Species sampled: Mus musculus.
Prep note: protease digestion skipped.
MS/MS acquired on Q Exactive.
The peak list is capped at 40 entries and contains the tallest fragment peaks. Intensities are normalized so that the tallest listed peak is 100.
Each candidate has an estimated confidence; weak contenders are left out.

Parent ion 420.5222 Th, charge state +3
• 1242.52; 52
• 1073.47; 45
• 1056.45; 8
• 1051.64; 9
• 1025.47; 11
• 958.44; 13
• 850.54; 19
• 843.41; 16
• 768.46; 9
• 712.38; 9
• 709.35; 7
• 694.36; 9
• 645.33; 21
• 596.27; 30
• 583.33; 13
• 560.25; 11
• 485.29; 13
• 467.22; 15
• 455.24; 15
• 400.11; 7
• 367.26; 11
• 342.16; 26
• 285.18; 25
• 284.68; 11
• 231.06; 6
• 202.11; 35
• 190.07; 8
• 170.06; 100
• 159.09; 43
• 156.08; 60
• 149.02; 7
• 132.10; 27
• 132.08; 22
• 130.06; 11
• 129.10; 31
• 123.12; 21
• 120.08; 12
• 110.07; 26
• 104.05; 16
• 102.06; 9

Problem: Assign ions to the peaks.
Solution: 102.06 = immonium E; 104.05 = immonium M; 110.07 = immonium H; 156.08 = y1+; 159.09 = immonium W; 342.16 = y2+; 455.24 = y3+; 583.33 = y4+; 694.36 = y5-H2O+; 712.38 = y5+; 958.44 = y7+; 1056.45 = y8-NH3+; 1073.47 = y8+

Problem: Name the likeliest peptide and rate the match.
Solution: WDDMEKIWH - 0.99

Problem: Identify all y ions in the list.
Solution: y1, y2, y3, y4, y5, y7 and y8.

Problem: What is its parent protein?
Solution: Actin, cytoplasmic 2 (Actg1, P63260), residues 79 to 87 (not unique: other genes encoding it, 6).